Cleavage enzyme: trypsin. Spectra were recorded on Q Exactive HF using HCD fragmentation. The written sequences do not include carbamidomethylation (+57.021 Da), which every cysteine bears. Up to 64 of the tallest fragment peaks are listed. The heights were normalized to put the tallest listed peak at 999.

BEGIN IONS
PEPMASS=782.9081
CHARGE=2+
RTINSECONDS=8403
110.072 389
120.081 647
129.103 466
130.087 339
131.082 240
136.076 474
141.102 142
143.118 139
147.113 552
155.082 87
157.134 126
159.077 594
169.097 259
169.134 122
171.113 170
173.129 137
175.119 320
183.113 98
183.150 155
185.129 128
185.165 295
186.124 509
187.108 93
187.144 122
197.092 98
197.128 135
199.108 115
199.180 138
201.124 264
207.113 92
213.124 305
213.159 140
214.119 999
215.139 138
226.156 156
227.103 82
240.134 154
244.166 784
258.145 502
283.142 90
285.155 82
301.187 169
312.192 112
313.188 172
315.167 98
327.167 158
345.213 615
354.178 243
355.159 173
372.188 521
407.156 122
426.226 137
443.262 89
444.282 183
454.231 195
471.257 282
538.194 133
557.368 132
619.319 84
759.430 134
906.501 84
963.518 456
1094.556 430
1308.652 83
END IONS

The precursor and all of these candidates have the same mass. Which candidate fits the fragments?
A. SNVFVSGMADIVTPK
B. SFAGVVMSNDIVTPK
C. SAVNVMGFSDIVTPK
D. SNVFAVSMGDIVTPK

C; SAVNVMGFSDIVTPK. Matched b and y ions stand at 5 for A, 5 for B, 13 for C and 5 for D.

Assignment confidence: 99%
Annotation:
214.119  internal-VN
244.166  y2
120.081  imm. F
345.213  y3
159.077  b2
147.113  y1
372.188  b4
186.124  internal-VN-CO
258.145  b3
129.103  y1-H2O
963.518  y9
1094.556  y10
130.087  y1-NH3
185.165  internal-IV-CO
471.257  b5
201.124  internal-VT
354.178  b4-H2O
131.082  a2
454.231  b5-NH3
444.282  y4
355.159  b4-NH3
313.188  internal-VNV
171.113  internal-AV
226.156  y2-H2O
240.134  b3-H2O
213.159  internal-IV
143.118  internal-AV-CO
173.129  internal-VT-CO
759.430  y7
557.368  y5
407.156  internal-GFSD
199.108  internal-TP
183.113  internal-VT-H2O
443.262  a5
906.501  y8
285.155  internal-AVN